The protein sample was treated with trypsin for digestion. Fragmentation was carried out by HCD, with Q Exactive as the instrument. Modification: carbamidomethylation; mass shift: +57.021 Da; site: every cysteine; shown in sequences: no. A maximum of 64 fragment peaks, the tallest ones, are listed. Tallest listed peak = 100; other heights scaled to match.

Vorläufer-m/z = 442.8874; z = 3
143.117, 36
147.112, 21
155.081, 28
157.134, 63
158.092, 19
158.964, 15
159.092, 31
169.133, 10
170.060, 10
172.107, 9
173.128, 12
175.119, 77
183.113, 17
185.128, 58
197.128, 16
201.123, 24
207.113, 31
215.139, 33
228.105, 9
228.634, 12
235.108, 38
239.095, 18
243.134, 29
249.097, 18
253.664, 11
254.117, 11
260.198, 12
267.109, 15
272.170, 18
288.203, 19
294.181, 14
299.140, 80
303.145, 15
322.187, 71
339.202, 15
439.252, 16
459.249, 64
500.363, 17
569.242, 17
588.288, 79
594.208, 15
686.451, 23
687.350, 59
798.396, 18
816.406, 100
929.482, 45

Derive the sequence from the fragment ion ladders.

Precursor: m/z 442.8874; charge: 3+; neutral mass: 1325.640 Da.

From the C-terminus, the y series, with water plus one proton (19.018) as its origin:
y1 175.119: +156.101 = R
y2 322.187: +147.068 = F
y3 459.249: +137.062 = H
y4 588.288: +129.039 = E
y5 687.350: +99.062 = V
y6 816.406: +129.056 = E
y7 929.482: +113.076 = L/I
Between the last y ion and the whole peptide (MH+): 397.17 = an unresolved gap

These singly charged ions give only part of the sequence: <397.17>LEVEHFR. Leu and Ile weigh the same, so both are written L.

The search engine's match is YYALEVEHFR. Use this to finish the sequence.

Gap 397.17 -> YYA (397.164)
Its calculated mass is 1325.640 Da, and the precursor gives 1325.640.

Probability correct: 98%
Peak assignments:
157.134  internal AL-CO
158.092  y1-NH3
175.119  y1
185.128  internal AL
207.113  internal YA-CO
215.139  internal LE-CO
235.108  internal YA
243.134  internal LE
249.097  internal EH-H2O
267.109  internal EH
299.140  a2
322.187  y2
459.249  y3
588.288  y4
687.350  y5
798.396  y6-H2O
816.406  y6
929.482  y7